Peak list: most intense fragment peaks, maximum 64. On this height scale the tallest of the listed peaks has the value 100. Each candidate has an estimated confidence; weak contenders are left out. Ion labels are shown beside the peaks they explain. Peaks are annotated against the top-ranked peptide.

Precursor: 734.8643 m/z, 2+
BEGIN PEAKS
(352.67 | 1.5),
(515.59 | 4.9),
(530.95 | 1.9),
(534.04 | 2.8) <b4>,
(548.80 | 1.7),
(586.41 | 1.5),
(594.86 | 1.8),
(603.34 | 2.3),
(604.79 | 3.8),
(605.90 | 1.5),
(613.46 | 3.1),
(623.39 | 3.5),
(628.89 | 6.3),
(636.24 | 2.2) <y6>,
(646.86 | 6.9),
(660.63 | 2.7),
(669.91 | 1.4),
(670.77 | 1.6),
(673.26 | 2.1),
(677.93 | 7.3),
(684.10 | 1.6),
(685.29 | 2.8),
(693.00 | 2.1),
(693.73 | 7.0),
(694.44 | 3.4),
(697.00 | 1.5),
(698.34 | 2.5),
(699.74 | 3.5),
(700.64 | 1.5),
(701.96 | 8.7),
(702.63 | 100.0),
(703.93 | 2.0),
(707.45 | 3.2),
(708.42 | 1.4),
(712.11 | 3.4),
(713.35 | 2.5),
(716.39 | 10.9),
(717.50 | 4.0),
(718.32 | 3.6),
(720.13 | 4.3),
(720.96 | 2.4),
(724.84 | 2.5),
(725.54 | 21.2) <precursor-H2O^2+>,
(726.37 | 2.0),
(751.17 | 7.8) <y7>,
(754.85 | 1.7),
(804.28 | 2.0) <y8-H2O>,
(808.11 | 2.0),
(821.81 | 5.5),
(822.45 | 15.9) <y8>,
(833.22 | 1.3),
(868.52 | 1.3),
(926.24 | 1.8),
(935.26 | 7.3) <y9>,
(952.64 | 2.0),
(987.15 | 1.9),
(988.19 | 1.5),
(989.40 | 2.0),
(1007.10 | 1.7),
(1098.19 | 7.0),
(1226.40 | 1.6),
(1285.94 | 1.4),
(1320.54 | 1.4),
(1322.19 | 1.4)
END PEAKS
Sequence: ELQYIADSSDSLK - firm, 99%
Molecular formula: C63H101N15O25; Calculated monoisotopic mass: 1467.7093 Da; Error: +3.2 ppm; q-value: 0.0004; Protein: Uncharacterized protein YacL (C8U37_11172, A0A2T5IJJ4); Position in protein: 199-211; Protein's organism: Trichococcus patagoniensis; Precursor neutral mass: 1467.714 Da

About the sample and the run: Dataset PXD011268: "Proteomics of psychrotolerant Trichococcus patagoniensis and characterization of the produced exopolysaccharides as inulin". Species of origin: Trichococcus patagoniensis. Peptides were produced with trypsin as the protease. Which instrument and fragmentation? LTQ Orbitrap and CID. Fragment tolerance: 0.5 m/z.